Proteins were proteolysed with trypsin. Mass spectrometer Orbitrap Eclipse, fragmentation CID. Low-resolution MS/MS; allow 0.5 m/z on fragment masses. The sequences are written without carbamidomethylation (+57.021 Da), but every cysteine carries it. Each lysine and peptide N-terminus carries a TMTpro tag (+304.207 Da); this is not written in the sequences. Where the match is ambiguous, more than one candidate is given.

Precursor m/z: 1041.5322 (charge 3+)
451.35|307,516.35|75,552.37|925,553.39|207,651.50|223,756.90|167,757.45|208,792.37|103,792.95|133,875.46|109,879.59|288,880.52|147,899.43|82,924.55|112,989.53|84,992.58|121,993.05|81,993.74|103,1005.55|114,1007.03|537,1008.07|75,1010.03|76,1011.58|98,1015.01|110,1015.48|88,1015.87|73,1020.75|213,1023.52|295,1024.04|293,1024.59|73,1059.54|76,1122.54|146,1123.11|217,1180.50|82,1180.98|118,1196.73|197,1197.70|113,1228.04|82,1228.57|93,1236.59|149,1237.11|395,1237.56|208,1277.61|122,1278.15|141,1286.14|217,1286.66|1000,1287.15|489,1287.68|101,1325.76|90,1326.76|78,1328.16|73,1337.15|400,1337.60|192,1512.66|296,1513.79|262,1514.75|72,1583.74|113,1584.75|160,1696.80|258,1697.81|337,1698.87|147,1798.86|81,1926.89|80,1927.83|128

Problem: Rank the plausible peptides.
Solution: {"ACTWTGGCTNVALTEGM[Oxidation]IDLVTK": 0.99}

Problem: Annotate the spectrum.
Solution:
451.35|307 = y1,516.35|75 = unassigned,552.37|925 = y2,553.39|207 = y2 iso1,651.50|223 = y3,756.90|167 = b11^2+,757.45|208 = unassigned,792.37|103 = b12^2+,792.95|133 = unassigned,875.46|109 = unassigned,879.59|288 = y5,880.52|147 = y5 iso1,899.43|82 = b14^2+,924.55|112 = b5,989.53|84 = unassigned,992.58|121 = y6 or b16^2+,993.05|81 = unassigned,993.74|103 = unassigned,1005.55|114 = unassigned,1007.03|537 = unassigned,1008.07|75 = unassigned,1010.03|76 = unassigned,1011.58|98 = unassigned,1015.01|110 = unassigned,1015.48|88 = unassigned,1015.87|73 = unassigned,1020.75|213 = unassigned,1023.52|295 = unassigned,1024.04|293 = unassigned,1024.59|73 = unassigned,1059.54|76 = unassigned,1122.54|146 = b18^2+,1123.11|217 = unassigned,1180.50|82 = b8-H2O or b19^2+,1180.98|118 = unassigned,1196.73|197 = y8,1197.70|113 = y8 iso1,1228.04|82 = unassigned,1228.57|93 = unassigned,1236.59|149 = b20^2+,1237.11|395 = unassigned,1237.56|208 = unassigned,1277.61|122 = unassigned,1278.15|141 = unassigned,1286.14|217 = b21^2+,1286.66|1000 = unassigned,1287.15|489 = unassigned,1287.68|101 = unassigned,1325.76|90 = y9,1326.76|78 = y9 iso1,1328.16|73 = unassigned,1337.15|400 = unassigned,1337.60|192 = unassigned,1512.66|296 = b11,1513.79|262 = b11 iso1,1514.75|72 = unassigned,1583.74|113 = b12,1584.75|160 = unassigned,1696.80|258 = b13,1697.81|337 = b13 iso1,1698.87|147 = unassigned,1798.86|81 = unassigned,1926.89|80 = b15,1927.83|128 = unassigned